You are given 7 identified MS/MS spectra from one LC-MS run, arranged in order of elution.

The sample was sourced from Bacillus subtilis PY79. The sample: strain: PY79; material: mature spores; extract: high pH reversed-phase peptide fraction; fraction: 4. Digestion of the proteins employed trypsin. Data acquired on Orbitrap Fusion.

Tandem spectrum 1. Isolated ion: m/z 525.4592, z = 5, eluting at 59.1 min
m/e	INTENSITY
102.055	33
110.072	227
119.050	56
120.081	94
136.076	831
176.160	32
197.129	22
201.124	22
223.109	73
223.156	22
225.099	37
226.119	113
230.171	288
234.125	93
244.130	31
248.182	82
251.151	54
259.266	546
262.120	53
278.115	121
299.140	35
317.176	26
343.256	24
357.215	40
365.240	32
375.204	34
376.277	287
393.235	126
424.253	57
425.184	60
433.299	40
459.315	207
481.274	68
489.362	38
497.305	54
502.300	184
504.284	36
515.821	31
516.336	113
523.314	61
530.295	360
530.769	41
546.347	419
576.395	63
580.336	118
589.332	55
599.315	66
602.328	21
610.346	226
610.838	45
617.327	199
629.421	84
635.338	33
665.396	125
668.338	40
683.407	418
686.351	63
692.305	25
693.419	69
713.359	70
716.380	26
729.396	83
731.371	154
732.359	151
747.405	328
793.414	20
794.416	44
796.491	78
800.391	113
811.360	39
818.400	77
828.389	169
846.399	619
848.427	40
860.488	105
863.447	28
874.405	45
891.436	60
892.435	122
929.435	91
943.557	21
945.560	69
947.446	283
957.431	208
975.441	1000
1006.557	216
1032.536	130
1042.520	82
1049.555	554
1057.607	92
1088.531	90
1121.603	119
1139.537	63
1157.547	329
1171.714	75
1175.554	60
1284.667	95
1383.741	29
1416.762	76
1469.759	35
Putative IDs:
1) (tmt)-YHSNDEISYYNFLHSM(ox)K(tmt) via the M+1 peak (0.99)
Mods: a TMT 6/10/11-plex tag on the N-terminus, oxidation on M16 and a TMT 6/10/11-plex tag on K17
Elemental formula: C113[13C]8H174N26[15N]2O35S
Identified fragments:
mz,ion
102.055,Imm-E
110.072,Imm-H
120.081,Imm-F
136.076,Imm-Y
201.124,int. IS
223.156,int. LH-CO
225.099,int. HS
230.171,cleaved tag
234.125,int. NF-CO
251.151,int. LH
262.120,int. NF
278.115,int. YN
365.240,a(1)
375.204,int. NFL
376.277,y(1)
393.235,b(1)
425.184,int. YNF
459.315,y(2)-CH4SO
502.300,a(2)
504.284,y(6)++
523.314,y(2)
530.295,b(2)
546.347,y(3)-CH4SO
589.332,a(3)
599.315,b(3)-H2O
610.346,y(3)
617.327,b(3)
683.407,y(4)-CH4SO
713.359,b(4)-H2O
729.396,y(4)-H2O
731.371,b(4)
747.405,y(4)
796.491,y(5)-CH4SO
818.400,a(5)
828.389,b(5)-H2O
846.399,b(5)
860.488,y(5)
929.435,b(13)-H2O++
943.557,y(6)-CH4SO
947.446,a(6)
957.431,b(6)-H2O
975.441,b(6)
1057.607,y(7)-CH4SO
1088.531,b(7)
1121.603,y(7)
1157.547,b(8)-H2O
1175.554,b(8)
1284.667,y(8)
1383.741,y(9)-CH4SO

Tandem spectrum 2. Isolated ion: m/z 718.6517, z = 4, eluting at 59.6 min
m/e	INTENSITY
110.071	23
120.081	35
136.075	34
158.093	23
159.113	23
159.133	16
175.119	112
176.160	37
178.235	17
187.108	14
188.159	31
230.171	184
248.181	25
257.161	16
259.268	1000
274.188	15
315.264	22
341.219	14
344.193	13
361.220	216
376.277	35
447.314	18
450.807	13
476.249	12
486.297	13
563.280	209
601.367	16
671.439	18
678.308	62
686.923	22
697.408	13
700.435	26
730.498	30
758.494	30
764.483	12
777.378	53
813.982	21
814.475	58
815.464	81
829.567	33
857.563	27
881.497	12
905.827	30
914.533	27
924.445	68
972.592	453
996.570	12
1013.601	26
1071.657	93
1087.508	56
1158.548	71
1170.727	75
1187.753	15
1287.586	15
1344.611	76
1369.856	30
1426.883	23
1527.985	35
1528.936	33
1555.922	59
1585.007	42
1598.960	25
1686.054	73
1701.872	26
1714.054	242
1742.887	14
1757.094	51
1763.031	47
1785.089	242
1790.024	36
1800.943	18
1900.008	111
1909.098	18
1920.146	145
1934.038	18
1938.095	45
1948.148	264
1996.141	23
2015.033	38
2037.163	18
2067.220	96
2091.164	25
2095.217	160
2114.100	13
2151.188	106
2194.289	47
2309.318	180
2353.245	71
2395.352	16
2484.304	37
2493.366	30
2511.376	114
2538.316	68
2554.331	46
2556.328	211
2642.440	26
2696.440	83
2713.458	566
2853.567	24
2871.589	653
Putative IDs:
1) (tmt)-GNK(tmt)VDVVK(tmt)GEAYFVDSN(deam)SVR (0.99)
Mods: a TMT 6/10/11-plex tag on the N-terminus, a TMT 6/10/11-plex tag on K3, a TMT 6/10/11-plex tag on K8 and deamidation on N17
Elemental formula: C119[13C]12H210N29[15N]3O39
Protein match: Dihydrolipoyl dehydrogenase (pdhD, P21880)
Residues: 109-128
Protein's organism: Bacillus subtilis
Identified fragments:
mz,ion
120.081,Imm-F
136.075,Imm-Y
158.093,y(1)-NH3
159.113,int. SV-CO
175.119,y(1)
187.108,int. SV
230.171,cleaved tag
257.161,y(2)-NH3
274.188,y(2)
344.193,y(3)-NH3
361.220,y(3)
476.249,y(4)
563.280,y(5)
678.308,y(6)
730.498,a(3)
758.494,b(3)
777.378,y(7)
829.567,a(4)
857.563,b(4)
924.445,y(8)
972.592,b(5)
1071.657,b(6)
1087.508,y(9)
1158.548,y(10)
1170.727,b(7)
1287.586,y(11)
1344.611,y(12)
1527.985,b(8)
1585.007,b(9)
1686.054,a(10)
1701.872,y(13)
1714.054,b(10)
1757.094,a(11)
1785.089,b(11)
1800.943,y(14)
1900.008,y(15)
1920.146,a(12)
1948.148,b(12)
2015.033,y(16)
2067.220,a(13)
2095.217,b(13)
2114.100,y(17)
2194.289,b(14)
2309.318,b(15)
2493.366,b(17)-H2O
2511.376,b(17)
2871.589,precursor

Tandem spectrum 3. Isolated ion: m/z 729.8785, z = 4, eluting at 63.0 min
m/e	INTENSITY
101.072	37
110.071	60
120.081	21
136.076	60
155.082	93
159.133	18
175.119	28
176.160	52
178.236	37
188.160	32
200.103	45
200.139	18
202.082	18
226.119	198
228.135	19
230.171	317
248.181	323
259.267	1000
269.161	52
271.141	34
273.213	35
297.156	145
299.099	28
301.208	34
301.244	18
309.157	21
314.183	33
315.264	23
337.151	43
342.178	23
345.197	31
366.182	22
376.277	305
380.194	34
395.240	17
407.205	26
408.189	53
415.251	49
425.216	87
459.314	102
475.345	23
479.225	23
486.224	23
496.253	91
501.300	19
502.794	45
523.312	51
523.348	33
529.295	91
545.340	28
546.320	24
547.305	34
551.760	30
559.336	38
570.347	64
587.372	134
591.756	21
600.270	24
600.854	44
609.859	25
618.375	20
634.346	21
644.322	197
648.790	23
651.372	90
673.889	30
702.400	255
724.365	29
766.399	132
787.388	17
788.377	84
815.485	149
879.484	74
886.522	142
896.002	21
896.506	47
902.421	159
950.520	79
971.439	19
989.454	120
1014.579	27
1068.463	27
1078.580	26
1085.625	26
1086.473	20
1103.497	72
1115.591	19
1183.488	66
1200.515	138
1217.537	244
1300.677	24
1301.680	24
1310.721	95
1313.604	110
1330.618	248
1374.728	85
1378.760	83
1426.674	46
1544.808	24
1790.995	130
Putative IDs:
1) (tmt)-ANNN(deam)SGNSNNLLVPGAAQAIDQM(ox)K(tmt) (0.95)
Mods: a TMT 6/10/11-plex tag on the N-terminus, deamidation on N4, oxidation on M23 and a TMT 6/10/11-plex tag on K24
Elemental formula: C115[13C]8H204N34[15N]2O43S
Protein match: Small, acid-soluble spore protein A (sspA, P04831)
Residues: 2-25
Protein's organism: Bacillus subtilis
Identified fragments:
mz,ion
101.072,Imm-Q
200.103,int. GAA
226.119,int. PGA
230.171,cleaved tag
271.141,int. AAQ
273.213,a(1)
297.156,int. PGAA
301.208,b(1)
342.178,int. NNL
376.277,y(1)
415.251,b(2)
425.216,int. PGAAQ
459.314,y(2)-CH4SO
496.253,int. PGAAQA
501.300,a(3)
523.312,y(2)
529.295,b(3)
587.372,y(3)-CH4SO
634.346,y(3)-NH3
644.322,b(4)
651.372,y(3)
702.400,y(4)-CH4SO
766.399,y(4)
788.377,b(6)
815.485,y(5)-CH4SO
879.484,y(5)
886.522,y(6)-CH4SO
902.421,b(7)
950.520,y(6)
971.439,b(8)-H2O
989.454,b(8)
1014.579,y(7)-CH4SO
1078.580,y(7)
1085.625,y(8)-CH4SO
1086.473,b(9)-NH3
1103.497,b(9)
1200.515,b(10)-NH3
1217.537,b(10)
1313.604,b(11)-NH3
1330.618,b(11)
1374.728,y(11)
1426.674,b(12)-NH3

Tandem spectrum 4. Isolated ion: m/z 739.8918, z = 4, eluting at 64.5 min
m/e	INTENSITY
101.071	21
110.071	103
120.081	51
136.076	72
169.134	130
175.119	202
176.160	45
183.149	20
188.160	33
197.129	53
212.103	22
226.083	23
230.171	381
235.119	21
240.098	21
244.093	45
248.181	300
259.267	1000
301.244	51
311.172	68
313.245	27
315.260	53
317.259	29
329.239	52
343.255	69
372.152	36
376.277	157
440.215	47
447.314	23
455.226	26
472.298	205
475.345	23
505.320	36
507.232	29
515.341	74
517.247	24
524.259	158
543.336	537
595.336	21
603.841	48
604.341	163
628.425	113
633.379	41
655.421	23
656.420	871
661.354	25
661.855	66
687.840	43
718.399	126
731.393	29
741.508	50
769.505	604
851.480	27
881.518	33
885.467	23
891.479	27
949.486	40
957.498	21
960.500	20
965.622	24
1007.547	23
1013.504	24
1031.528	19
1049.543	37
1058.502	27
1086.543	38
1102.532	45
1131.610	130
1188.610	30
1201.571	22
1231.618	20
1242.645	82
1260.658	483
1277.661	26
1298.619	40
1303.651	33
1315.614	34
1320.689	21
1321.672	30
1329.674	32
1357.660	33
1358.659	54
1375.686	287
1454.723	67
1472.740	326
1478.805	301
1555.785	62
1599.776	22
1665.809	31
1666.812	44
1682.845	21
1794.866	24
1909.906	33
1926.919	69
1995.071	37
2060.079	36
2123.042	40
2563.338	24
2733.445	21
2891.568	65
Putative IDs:
1) (tmt)-IEALLPVNEQM(ox)PN(deam)ESYK(tmt)PHDR via the M+1 peak (0.85)
Mods: a TMT 6/10/11-plex tag on the N-terminus, oxidation on M11, deamidation on N13 and a TMT 6/10/11-plex tag on K17
Elemental formula: C124[13C]8H209N31[15N]2O41S
Protein match: Transcription termination/antitermination protein NusA (nusA, P32727)
Residues: 157-177
Protein's organism: Bacillus subtilis
Identified fragments:
mz,ion
101.071,Imm-Q
110.071,Imm-H
136.076,Imm-Y
169.134,int. PV-CO
175.119,y(1)
197.129,int. PV
226.083,int. NE-H2O
230.171,cleaved tag
235.119,int. PH
244.093,int. NE
311.172,int. PVN
315.260,a(1)
343.255,b(1)
372.152,int. NEQ
440.215,int. PVNE
472.298,b(2)
507.232,y(4)-NH3
515.341,a(3)
524.259,y(4)
543.336,b(3)
628.425,a(4)
656.420,b(4)
741.508,a(5)
769.505,b(5)
881.518,y(5)
949.486,int. PN(deam)ESYK(tmt)
965.622,b(7)
1131.610,y(7)
1260.658,y(8)
1358.659,y(9)-NH3
1375.686,y(9)
1454.723,y(10)-H2O
1472.740,y(10)
1555.785,y(11)-CH4SO
1926.919,y(14)-CH4SO
2123.042,y(16)-CH4SO

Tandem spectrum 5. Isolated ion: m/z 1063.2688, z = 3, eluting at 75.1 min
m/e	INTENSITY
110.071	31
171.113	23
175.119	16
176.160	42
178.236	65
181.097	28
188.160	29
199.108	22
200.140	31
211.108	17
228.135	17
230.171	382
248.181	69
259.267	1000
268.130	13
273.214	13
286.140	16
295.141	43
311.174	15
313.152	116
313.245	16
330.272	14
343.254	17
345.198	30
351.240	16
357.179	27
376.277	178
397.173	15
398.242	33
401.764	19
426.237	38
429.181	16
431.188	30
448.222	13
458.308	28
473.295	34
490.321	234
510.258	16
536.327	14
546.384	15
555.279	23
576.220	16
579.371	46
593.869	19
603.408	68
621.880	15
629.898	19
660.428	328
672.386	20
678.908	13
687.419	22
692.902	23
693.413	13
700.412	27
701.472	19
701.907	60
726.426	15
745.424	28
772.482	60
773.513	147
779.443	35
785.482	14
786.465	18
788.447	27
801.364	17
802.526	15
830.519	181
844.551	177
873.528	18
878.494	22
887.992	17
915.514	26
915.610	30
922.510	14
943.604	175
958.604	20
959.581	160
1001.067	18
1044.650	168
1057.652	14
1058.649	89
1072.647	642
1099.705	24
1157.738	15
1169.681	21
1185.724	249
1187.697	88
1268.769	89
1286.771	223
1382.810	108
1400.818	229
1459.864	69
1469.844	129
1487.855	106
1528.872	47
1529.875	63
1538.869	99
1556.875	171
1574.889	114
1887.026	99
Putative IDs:
1) (tmt)-NK(tmt)ELEITNSSPTNIEVN(deam)ALGINK(tmt) via the M+1 peak (0.90)
Mods: a TMT 6/10/11-plex tag on the N-terminus, a TMT 6/10/11-plex tag on K2, deamidation on N17 and a TMT 6/10/11-plex tag on K23
Elemental formula: C130[13C]12H239N32[15N]3O46
Protein match: 5-amino-6-(5-phospho-D-ribitylamino)uracil phosphatase YcsE (ycsE, P42962)
Residues: 155-177
Protein's organism: Bacillus subtilis
Identified fragments:
mz,ion
171.113,int. LG
181.097,int. PT-H2O
199.108,int. PT
200.140,int. NI-CO
228.135,int. NI
230.171,cleaved tag
268.130,int. SPT-H2O
286.140,int. SPT
295.141,int. PTN-H2O
313.152,int. PTN
351.240,b(2)++
357.179,int. NIE
376.277,y(1)
398.242,int. LGIN
426.237,int. PTNI
473.295,y(2)-NH3
490.321,y(2)
555.279,int. PTNIE
603.408,y(3)
660.428,y(4)
701.472,b(2)
773.513,y(5)
779.443,b(10)-NH3++
802.526,a(3)
830.519,b(3)
844.551,y(6)
878.494,b(12)-NH3++
915.610,a(4)
943.604,b(4)
959.581,y(7)
1044.650,a(5)
1058.649,y(8)
1072.647,b(5)
1157.738,a(6)
1169.681,y(9)-H2O
1185.724,b(6)
1187.697,y(9)
1268.769,b(7)-H2O
1286.771,b(7)
1382.810,b(8)-H2O
1400.818,b(8)
1459.864,a(9)
1469.844,b(9)-H2O
1487.855,b(9)
1556.875,b(10)-H2O
1574.889,b(10)
1887.026,b(13)

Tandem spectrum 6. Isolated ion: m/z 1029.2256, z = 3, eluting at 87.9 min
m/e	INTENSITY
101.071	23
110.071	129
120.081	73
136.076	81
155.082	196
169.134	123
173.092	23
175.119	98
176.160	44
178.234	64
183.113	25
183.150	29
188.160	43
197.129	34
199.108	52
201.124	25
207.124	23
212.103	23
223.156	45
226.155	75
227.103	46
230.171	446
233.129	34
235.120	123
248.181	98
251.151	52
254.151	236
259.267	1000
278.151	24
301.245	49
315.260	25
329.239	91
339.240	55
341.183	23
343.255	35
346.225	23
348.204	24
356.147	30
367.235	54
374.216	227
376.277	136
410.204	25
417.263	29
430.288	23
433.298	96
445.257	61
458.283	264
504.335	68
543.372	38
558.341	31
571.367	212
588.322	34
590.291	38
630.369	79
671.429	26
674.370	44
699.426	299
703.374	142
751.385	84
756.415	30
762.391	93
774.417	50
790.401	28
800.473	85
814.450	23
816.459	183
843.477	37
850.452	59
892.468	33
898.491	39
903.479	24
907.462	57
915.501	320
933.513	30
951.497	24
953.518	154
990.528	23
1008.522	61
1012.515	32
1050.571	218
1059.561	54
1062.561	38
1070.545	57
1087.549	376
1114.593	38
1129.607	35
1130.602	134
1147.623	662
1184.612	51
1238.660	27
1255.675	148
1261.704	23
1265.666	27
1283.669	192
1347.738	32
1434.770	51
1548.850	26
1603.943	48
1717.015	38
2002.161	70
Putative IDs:
1) (tmt)-VEIQTDN(deam)GPVPGVISSIPPHLLTDAQR via the M+2 peak (0.90)
Mods: a TMT 6/10/11-plex tag on the N-terminus and deamidation on N7
Elemental formula: C133[13C]4H224N35[15N]O44
Protein match: Putative aminopeptidase YtoP (ytoP, O34924)
Residues: 101-127
Protein's organism: Bacillus subtilis
Identified fragments:
mz,ion
101.071,Imm-Q
110.071,Imm-H
155.082,int. GP
169.134,int. PV-CO
175.119,y(1)
183.113,int. IS-H2O
197.129,int. PV
201.124,int. IS
207.124,int. PH-CO
223.156,int. HL-CO
230.171,cleaved tag
235.120,int. PH
251.151,int. HL
254.151,int. GPV
301.245,a(1)
329.239,b(1)
348.204,int. PHL
367.235,int. PGVI
374.216,y(3)
430.288,a(2)
445.257,int. IPPH
458.283,b(2)
543.372,a(3)
558.341,int. PPHLL
571.367,b(3)
590.291,y(5)
671.429,a(4)
674.370,y(12)++
699.426,b(4)
703.374,y(6)
800.473,b(5)
816.459,y(7)
843.477,y(16)-H2O++
915.501,b(6)
953.518,y(8)
1012.515,b(7)-H2O
1050.571,y(9)
1059.561,a(8)
1087.549,b(8)
1129.607,y(10)-H2O
1130.602,y(10)-NH3
1147.623,y(10)
1184.612,b(9)
1255.675,a(10)
1265.666,b(10)-H2O
1283.669,b(10)
1347.738,y(12)
1434.770,y(13)

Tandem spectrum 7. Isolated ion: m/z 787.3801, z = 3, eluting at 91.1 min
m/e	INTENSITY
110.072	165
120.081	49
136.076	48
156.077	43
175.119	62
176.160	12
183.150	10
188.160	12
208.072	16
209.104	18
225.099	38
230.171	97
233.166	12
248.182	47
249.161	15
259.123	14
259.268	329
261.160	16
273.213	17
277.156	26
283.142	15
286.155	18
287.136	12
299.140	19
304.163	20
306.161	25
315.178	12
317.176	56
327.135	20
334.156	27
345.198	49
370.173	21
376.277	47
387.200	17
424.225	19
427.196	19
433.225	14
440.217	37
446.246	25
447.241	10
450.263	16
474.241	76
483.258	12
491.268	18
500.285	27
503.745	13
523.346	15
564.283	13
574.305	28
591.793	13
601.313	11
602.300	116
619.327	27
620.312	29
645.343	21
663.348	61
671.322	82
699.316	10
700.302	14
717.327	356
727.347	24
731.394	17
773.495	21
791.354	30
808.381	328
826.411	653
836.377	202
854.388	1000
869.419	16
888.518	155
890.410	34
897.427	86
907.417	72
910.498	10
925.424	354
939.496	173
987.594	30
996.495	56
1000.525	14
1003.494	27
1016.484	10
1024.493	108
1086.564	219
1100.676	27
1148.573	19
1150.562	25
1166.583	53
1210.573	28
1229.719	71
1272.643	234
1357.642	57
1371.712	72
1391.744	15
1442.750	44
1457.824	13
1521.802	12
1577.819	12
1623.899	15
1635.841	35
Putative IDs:
1) (tmt)-DEQN(deam)HAVWFLYYLM(ox)ER (0.99)
Mods: a TMT 6/10/11-plex tag on the N-terminus, deamidation on N4 and oxidation on M14
Elemental formula: C106[13C]4H155N24[15N]O31S
Protein match: Uncharacterized protein YhjR (yhjR, O07572)
Residues: 130-145
Protein's organism: Bacillus subtilis
Identified fragments:
mz,ion
110.072,Imm-H
120.081,Imm-F
136.076,Imm-Y
175.119,y(1)
209.104,int. HA
230.171,cleaved tag
233.166,int. FL-CO
249.161,int. LY-CO
261.160,int. FL
277.156,int. LY
286.155,y(2)-H2O
287.136,y(2)-NH3
299.140,int. YY-CO
304.163,y(2)
306.161,int. WF-CO
327.135,int. YY
334.156,int. WF
345.198,b(1)
387.200,y(3)-CH4SO
424.225,int. FLY
433.225,int. VWF
440.217,int. LYY
446.246,a(2)
447.241,int. WFL
474.241,b(2)
500.285,y(4)-CH4SO
503.745,b(7)-H2O++
564.283,y(4)
574.305,a(3)
602.300,b(3)
663.348,y(5)-CH4SO
699.316,b(4)-H2O
700.302,b(4)-NH3
717.327,b(4)
727.347,y(5)
826.411,y(6)-CH4SO
836.377,b(5)-H2O
854.388,b(5)
890.410,y(6)
897.427,a(6)
907.417,b(6)-H2O
925.424,b(6)
939.496,y(7)-CH4SO
996.495,a(7)
1003.494,y(7)
1024.493,b(7)
1086.564,y(8)-CH4SO
1150.562,y(8)
1210.573,b(8)
1272.643,y(9)-CH4SO
1357.642,b(9)
1371.712,y(10)-CH4SO
1442.750,y(11)-CH4SO